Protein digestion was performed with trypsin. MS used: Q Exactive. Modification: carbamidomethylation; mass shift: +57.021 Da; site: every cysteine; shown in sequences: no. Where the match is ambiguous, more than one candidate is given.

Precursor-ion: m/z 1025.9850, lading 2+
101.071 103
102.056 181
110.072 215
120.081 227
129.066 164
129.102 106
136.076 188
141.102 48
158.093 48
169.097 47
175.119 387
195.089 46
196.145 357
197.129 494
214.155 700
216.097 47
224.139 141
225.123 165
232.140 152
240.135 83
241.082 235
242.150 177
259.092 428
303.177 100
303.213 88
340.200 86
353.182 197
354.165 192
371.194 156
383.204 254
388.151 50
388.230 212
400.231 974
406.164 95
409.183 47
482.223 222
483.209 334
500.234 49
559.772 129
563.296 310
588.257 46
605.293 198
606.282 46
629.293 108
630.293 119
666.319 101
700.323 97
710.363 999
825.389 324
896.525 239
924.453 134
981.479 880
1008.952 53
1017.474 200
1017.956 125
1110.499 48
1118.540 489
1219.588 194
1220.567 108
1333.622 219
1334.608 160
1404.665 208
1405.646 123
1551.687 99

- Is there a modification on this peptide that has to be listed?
  No, none.

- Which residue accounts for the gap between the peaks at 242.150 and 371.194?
  Taking the difference yields 129.044, in agreement with glutamate (E), residue mass 129.043.

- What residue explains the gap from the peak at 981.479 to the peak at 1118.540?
  A residue mass of 137.059, that of histidine (H), matches the observed gap of 137.061.

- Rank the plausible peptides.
  * QIEEFANTHGVDFYPAGR, confident, 99%

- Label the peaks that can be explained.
  101.071 [a1]; 102.056 [imm(E)]; 110.072 [imm(H)]; 120.081 [imm(F)]; 129.066 [internal-AG]; 136.076 [imm(Y)]; 141.102 [internal-PA-CO]; 158.093 [y1-NH3]; 169.097 [internal-PA]; 175.119 [y1]; 195.089 [internal-HG]; 214.155 [a2]; 216.097 [internal-NT]; 224.139 [b2-H2O]; 225.123 [b2-NH3]; 232.140 [y2]; 241.082 [internal-EE-H2O]; 242.150 [b2]; 259.092 [internal-EE]; 303.177 [y3]; 353.182 [b3-H2O]; 354.165 [b3-NH3]; 371.194 [b3]; 383.204 [y4-NH3]; 388.151 [internal-EEF-H2O]; 400.231 [y4]; 406.164 [internal-EEF]; 409.183 [internal-HGVD]; 482.223 [b4-H2O]; 483.209 [b4-NH3]; 500.234 [b4]; 559.772 [y10^2]; 563.296 [y5]; 629.293 [b5-H2O]; 700.323 [b6-H2O]; 710.363 [y6]; 825.389 [y7]; 924.453 [y8]; 981.479 [y9]; 1017.474 [prec-NH3^2]; 1110.499 [b10-NH3]; 1118.540 [y10]; 1219.588 [y11]; 1333.622 [y12]; 1404.665 [y13]

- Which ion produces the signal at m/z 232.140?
  For m/z 232.140, the assignment is y2: the last 2 residues (GR), charge 1+.

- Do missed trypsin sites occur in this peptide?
  No missed cleavages.